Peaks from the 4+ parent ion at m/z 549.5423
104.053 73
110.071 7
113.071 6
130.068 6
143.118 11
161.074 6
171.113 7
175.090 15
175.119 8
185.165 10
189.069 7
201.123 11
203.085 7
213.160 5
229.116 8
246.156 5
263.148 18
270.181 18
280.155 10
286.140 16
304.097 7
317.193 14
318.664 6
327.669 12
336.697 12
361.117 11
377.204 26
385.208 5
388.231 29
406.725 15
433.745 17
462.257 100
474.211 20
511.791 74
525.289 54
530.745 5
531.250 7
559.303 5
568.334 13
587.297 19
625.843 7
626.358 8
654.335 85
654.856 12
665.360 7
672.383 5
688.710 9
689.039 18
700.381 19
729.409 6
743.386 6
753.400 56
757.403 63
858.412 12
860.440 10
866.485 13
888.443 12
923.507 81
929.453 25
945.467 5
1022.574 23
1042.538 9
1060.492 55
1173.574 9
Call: MADRILGMGDIVGLVEHAAAR
Probability: 0.99
Modified residues: none
Molecular formula: C93H159N29O28S2
Mass error: +2.3 ppm
Intensity explained: 89%
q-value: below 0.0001
From protein: Signal recognition particle protein (ffh, B2UPS9)
Position in protein: 288-308
Organism: Akkermansia muciniphila
Order taken from the database: D3-R4
Peak labels:
104.053 73 immonium M
110.071 7 immonium H
113.071 6 unknown
130.068 6 unknown
143.118 11 int(LG-CO)
161.074 6 int(GM-CO)
171.113 7 int(LG)
175.090 15 a(2)
175.119 8 y(1)
185.165 10 int(IV-CO)
189.069 7 int(GM)
201.123 11 int(DI-CO)
203.085 7 b(2)
213.160 5 int(IV)
229.116 8 int(DI)
246.156 5 y(2)
263.148 18 y(5)++
270.181 18 int(IVG)
280.155 10 unknown
286.140 16 int(GDI)
304.097 7 int(MGD)
317.193 14 y(3)
318.664 6 y(6)-H2O++
327.669 12 y(6)++
336.697 12 unknown
361.117 11 int(GMGD)
377.204 26 y(7)++
385.208 5 int(GDIV)
388.231 29 y(4)
406.725 15 unknown
433.745 17 y(8)++
462.257 100 y(9)++
474.211 20 b(4)
511.791 74 y(10)++
525.289 54 y(5)
530.745 5 b(10)++
531.250 7 b(10)++ 13C
559.303 5 a(5)
568.334 13 y(11)++
587.297 19 b(5)
625.843 7 y(12)++
626.358 8 unknown
654.335 85 y(6)
654.856 12 unknown
665.360 7 unknown
672.383 5 a(6)
688.710 9 y(20)+++
689.039 18 y(20)+++ 13C
700.381 19 b(6)
729.409 6 a(7)
743.386 6 unknown
753.400 56 y(7)
757.403 63 b(7)
858.412 12 unknown
860.440 10 unknown
866.485 13 y(8)
888.443 12 b(8)
923.507 81 y(9)
929.453 25 unknown
945.467 5 b(9)
1022.574 23 y(10)
1042.538 9 unknown
1060.492 55 b(10)
1173.574 9 b(11)

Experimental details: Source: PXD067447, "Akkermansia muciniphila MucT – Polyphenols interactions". The sample under study is from Akkermansia muciniphila ATCC BAA-835. Experimental condition: strain: MucT (ATCC BAA-835); material: cells; medium: basal medium; treatment: vehicle control; time: 21 h. Digestion was done with trypsin. Setup: Orbitrap Exploris 480, HCD.